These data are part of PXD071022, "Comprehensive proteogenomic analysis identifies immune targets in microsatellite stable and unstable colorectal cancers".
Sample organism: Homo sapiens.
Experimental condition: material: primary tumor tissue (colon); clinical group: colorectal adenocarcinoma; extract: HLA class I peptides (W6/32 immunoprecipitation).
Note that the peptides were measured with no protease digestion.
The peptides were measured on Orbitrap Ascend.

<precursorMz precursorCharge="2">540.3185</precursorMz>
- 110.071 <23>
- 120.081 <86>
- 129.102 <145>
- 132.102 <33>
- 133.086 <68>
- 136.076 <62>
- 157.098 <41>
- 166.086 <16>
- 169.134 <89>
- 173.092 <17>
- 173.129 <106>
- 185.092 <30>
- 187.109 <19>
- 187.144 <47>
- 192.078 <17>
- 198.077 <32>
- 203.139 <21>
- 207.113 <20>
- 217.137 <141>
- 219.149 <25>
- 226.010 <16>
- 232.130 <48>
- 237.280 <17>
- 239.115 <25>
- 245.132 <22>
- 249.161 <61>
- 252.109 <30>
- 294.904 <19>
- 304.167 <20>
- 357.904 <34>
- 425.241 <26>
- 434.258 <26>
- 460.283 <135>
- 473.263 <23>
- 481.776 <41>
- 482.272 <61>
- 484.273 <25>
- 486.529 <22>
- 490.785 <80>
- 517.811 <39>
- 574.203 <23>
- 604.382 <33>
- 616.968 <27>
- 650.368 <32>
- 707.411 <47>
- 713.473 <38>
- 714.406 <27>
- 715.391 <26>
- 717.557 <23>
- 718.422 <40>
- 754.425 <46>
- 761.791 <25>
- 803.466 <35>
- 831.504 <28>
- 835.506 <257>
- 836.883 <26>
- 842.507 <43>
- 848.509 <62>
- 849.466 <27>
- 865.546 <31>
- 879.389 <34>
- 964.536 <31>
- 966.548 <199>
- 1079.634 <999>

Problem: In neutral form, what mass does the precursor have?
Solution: With 1.00728 as the proton mass, (m/z − 1.00728) × 2 = 1078.622 Da.

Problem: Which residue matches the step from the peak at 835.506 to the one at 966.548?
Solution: The interval measures 131.042 and matches methionine (M), residue mass 131.040.

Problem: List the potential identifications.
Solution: IMKKSIFNV
Est. probability: 0.98

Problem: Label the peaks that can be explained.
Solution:
120.081 imm F
217.137 a(2)
232.130 y(2)
245.132 b(2)
473.263 b(8)-NH3^2
481.776 b(8)^2
707.411 y(6)
835.506 y(7)
848.509 b(7)
966.548 y(8)
1079.634 precursor

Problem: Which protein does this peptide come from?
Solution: LHFPL tetraspan subfamily member 2 protein (LHFPL2, Q6ZUX7), residues 127 to 135.

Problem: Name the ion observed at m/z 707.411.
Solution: Peak m/z 707.411 -> y(6): the last 6 residues (KSIFNV), charge 1+.